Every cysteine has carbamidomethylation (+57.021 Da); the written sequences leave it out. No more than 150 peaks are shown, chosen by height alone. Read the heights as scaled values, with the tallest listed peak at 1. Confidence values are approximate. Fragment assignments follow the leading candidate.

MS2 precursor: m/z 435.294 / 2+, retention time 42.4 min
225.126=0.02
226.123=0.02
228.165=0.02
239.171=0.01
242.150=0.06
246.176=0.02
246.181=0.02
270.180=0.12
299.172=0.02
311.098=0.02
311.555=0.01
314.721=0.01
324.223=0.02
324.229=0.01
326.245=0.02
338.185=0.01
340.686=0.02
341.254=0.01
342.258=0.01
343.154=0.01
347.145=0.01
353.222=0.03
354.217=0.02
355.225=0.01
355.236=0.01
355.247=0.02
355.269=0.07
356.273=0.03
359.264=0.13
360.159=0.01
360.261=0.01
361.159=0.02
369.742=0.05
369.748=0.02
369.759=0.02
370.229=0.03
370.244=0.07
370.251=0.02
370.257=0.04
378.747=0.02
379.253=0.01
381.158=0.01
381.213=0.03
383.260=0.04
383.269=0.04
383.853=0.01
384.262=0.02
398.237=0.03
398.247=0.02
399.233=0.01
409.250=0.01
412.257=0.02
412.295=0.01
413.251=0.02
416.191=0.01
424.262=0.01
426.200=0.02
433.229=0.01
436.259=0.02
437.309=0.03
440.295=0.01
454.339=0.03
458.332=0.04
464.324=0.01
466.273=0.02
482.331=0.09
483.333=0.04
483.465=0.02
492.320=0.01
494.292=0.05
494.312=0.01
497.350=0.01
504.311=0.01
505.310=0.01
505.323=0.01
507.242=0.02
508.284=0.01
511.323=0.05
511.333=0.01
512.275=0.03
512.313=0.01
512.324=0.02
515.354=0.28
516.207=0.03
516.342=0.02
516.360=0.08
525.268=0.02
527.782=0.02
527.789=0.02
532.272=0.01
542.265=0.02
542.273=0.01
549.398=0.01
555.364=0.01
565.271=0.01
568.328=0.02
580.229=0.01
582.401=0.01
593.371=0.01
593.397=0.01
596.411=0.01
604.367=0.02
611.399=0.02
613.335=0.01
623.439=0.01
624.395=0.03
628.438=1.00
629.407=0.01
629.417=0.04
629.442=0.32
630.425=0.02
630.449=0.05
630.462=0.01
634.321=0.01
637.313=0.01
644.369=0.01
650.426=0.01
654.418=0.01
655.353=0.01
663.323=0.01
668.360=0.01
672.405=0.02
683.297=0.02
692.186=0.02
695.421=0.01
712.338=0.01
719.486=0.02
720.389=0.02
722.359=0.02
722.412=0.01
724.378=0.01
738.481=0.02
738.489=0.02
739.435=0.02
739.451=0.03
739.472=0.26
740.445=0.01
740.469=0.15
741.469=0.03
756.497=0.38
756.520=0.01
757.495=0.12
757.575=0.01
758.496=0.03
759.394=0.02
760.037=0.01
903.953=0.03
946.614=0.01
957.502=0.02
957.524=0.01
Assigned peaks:
mz,ion
225.126,b2-NH3
242.150,b2
246.181,y2
270.180,int(LGV)
299.172,int(QLG)
314.721,y6++
341.254,y3-H2O
355.236,b3
359.264,y3
378.747,y7++
379.253,y7++ iso1
384.262,a4
398.237,int(QLGV)
412.257,b4
458.332,y4
494.292,b5-NH3
511.323,b5
515.354,y5
516.360,y5 iso1
628.438,y6
629.442,y6 iso1
630.449,y6 iso2
739.472,y7-NH3
756.497,y7
757.495,y7 iso1
758.496,y7 iso2
Hits: {"LQLGVIVK": "99%"}
Modifications: none
Molecular formula: C41H76N10O10
Calculated monoisotopic mass: 868.5746 Da
Bonds covered: 6 of 7
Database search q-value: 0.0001
Organism: Candidatus Lokiarchaeum
Stretches of unproven order: V7-K8

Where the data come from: The sample was sourced from Candidatus Lokiarchaeum ossiferum. Experimental condition: material: formaldehyde-crosslinked cell lysate; treatment: anti-Lokiactin antibody pull-down; extract: immunoprecipitation, on-bead digest. The sample was digested using trypsin. The instrument was timsTOF HT.